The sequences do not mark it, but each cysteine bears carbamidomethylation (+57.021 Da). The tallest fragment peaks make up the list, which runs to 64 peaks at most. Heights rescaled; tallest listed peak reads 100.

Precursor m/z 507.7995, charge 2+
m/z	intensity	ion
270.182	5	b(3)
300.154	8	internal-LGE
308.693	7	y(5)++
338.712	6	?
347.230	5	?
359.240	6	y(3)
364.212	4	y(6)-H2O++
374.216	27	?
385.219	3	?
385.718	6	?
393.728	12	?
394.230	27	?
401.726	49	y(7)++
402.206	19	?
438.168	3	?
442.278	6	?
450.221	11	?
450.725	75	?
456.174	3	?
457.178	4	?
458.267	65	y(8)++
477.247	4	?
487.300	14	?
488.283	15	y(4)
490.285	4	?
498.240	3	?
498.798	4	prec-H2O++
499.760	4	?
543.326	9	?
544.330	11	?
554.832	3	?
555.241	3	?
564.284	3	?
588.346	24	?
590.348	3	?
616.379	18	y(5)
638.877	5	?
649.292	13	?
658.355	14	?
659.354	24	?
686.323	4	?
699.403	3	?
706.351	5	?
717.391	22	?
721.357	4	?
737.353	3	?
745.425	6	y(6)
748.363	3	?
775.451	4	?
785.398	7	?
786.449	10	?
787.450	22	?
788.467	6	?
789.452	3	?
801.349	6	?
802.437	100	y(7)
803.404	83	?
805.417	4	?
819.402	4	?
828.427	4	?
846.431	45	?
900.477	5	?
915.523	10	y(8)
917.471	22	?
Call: VLGEKELAR 99%
Modified residues: none; Mass error: -2.5 ppm; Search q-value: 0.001; Observed mass: 1013.584 Da; Stretches of unproven order: L7-R9
Apparently also in the isolation window: LLKDTPAVR, 2+, precursor 506.81. Ions: y(4) 442.278, y(5) 543.326, y(6) 658.355, y(7) 786.449

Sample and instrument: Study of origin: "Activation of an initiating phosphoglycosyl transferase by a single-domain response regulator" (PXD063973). Sample from Myxococcus xanthus DK 1622. Protease: trypsin. Acquisition: HCD on Orbitrap Exploris 480.